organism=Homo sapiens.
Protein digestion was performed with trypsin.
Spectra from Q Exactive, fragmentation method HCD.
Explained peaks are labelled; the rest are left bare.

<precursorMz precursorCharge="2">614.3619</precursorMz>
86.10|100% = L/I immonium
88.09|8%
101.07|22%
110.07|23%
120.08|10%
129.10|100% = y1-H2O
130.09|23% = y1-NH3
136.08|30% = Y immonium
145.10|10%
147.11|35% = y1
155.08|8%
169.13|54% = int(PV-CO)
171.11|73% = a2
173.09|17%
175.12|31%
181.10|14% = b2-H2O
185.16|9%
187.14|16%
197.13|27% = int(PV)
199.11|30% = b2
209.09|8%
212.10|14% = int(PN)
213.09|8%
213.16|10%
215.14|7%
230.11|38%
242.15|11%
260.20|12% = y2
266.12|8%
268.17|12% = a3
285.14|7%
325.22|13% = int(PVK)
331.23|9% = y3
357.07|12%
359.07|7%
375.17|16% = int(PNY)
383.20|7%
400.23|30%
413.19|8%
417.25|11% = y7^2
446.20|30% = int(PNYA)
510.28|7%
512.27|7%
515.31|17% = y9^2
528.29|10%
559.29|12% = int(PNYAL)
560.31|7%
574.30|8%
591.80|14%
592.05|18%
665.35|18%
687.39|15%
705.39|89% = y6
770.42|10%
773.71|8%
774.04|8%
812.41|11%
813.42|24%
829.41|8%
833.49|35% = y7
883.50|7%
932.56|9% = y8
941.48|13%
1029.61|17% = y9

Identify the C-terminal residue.
Lysine, symbol K.

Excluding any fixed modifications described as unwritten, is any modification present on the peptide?
No, there is none to report.

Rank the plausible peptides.
PTPVKPNYALK (confidence 99%)

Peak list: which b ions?
b2.

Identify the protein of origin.
WD repeat-containing protein 5 (WDR5, P61964), residues 28 to 38.

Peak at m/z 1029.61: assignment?
That peak, m/z 1029.61, is y9: the last 9 residues (PVKPNYALK), charge 1+.

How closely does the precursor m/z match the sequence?
The calculated value is m/z 614.3584, and the resulting error is +5.6 ppm.